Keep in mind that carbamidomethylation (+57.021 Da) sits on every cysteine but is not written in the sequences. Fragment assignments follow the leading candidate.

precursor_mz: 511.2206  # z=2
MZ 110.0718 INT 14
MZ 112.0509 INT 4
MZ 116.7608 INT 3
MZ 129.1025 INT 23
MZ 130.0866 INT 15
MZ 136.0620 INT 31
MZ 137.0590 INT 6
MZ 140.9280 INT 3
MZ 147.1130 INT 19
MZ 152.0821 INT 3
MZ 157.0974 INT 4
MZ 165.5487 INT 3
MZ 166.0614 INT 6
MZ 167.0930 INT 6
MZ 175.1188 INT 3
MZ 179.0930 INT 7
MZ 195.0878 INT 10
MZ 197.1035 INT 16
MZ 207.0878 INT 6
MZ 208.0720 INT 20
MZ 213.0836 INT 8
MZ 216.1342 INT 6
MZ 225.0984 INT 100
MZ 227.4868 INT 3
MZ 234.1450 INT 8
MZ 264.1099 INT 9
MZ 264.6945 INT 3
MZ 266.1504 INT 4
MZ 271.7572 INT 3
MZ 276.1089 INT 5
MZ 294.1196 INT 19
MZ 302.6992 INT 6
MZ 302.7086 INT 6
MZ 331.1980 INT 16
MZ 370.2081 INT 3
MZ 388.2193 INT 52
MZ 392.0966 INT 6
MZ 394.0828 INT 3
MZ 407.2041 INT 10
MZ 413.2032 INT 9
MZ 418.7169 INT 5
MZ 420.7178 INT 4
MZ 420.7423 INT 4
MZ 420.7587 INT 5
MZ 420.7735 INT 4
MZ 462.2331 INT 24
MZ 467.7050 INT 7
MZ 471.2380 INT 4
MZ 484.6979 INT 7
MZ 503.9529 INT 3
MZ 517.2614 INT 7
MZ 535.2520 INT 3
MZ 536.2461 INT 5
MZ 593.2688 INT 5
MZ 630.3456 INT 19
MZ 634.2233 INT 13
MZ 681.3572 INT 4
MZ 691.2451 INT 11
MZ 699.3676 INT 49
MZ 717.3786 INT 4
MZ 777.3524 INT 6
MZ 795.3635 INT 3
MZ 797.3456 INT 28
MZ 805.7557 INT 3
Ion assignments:
y1	147.1130
y2	234.1450
y3	331.1980
y4	388.2193
y5	517.2614
y6	630.3456
y7	797.3456
y8^2	467.7050
b2	225.0984
b3	392.0966
b5	634.2233
b6	691.2451
y1-H2O	129.1025
y1-NH3	130.0866
y2-H2O	216.1342
y4-H2O	370.2081
y7-H3PO4	699.3676
y8-H3PO4^2	418.7169
b2-H2O	207.0878
b3-H3PO4	294.1196
b4-H3PO4	407.2041
b5-H3PO4	536.2461
b6-H3PO4	593.2688
b8-H3PO4	777.3524
a2	197.1035
p-H3PO4^2	462.2331
H immonium	110.0718
Leading candidate: SHS[Phospho]LEGPSK (near certain)
Bonds covered: 8 of 8
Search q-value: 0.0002

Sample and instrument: This sample is of Homo sapiens origin. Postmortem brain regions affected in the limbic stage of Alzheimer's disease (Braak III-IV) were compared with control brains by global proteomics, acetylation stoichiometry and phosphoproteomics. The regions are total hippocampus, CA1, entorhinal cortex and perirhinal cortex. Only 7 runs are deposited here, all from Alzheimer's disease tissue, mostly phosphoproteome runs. Conditions of this sample: material: brain tissue, CA1 field of hippocampus; clinical group: Alzheimer's disease (Braak stage III-IV); extract: Fe(III)-IMAC phosphopeptide enrichment. Proteolysis was carried out with trypsin. Tandem mass spectra were obtained on Q Exactive HF by means of HCD fragmentation.